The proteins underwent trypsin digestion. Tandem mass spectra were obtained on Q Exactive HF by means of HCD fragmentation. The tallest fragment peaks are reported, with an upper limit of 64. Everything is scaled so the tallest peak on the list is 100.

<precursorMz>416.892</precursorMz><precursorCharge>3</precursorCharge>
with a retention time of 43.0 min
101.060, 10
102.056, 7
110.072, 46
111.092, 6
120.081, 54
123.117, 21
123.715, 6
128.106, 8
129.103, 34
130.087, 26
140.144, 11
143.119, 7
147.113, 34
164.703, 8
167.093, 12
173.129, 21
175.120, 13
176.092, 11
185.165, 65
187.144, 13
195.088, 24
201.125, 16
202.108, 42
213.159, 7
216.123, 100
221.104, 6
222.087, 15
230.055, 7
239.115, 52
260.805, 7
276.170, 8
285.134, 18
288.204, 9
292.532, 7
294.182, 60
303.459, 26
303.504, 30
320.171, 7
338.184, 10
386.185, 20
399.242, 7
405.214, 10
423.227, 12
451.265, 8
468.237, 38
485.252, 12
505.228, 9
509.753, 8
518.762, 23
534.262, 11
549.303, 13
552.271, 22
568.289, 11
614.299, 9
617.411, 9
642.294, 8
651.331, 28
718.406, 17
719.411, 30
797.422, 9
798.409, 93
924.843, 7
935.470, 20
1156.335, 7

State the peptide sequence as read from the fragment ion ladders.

Neutral mass 1247.654 Da (precursor m/z 416.892, 3+).

y ions: C-terminus first, starting mass water plus a proton (19.018):
y1 147.113: +128.095 = K
y2 294.182: +147.069 = F
y3 423.227: +129.045 = E
y4 552.271: +129.044 = maybe E
y5 651.331: +99.060 = V
y6 798.409: +147.078 = F
y7 935.470: +137.061 = H
The gap from the last y ion to the whole peptide (MH+) is 313.19, which corresponds to a gap that this step does not resolve

b ladder, read from the N-terminal end, beginning with a proton (1.007):
b2 213.159: +212.152 = possibly L/I + V (order not shown)
b4 451.265: +238.106 = possibly H + T (order not shown)

Between the cleavages of b 213.159 and y 935.470, by the precursor mass: 101.04 = T

What the steps support is {212.152}THFV{129.044}EFK; they leave the rest open.

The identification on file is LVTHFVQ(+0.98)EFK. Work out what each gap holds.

The gap of 212.152 is LV, calculated 212.152.
The gap of 129.044 is Q(+0.98), calculated 129.043.
Calculated mass 1247.655 Da; observed 1247.654 Da.

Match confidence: 0.99
Peak identities:
* 102.06 = E immonium
* 110.07 = H immonium
* 120.08 = F immonium
* 129.10 = y(1)-18
* 130.09 = y(1)-17
* 147.11 = y(1)
* 173.13 = internal-VT-28
* 185.17 = a(2)
* 201.13 = internal-VT
* 213.16 = b(2)
* 221.10 = internal-TH-18
* 239.12 = internal-TH
* 276.17 = y(2)-18
* 285.13 = internal-HF
* 294.18 = y(2)
* 320.17 = internal-VTH-18
* 338.18 = internal-VTH
* 386.19 = internal-THF
* 405.21 = y(3)-18
* 423.23 = y(3)
* 451.27 = b(4)
* 468.24 = y(7)(2+)
* 485.25 = internal-VTHF
* 505.23 = internal-FVQ(+0.98)E
* 509.75 = y(8)-18(2+)
* 518.76 = y(8)(2+)
* 534.26 = y(4)-18
* 552.27 = y(4)
* 568.29 = y(9)(2+)
* 651.33 = y(5)
* 798.41 = y(6)
* 935.47 = y(7)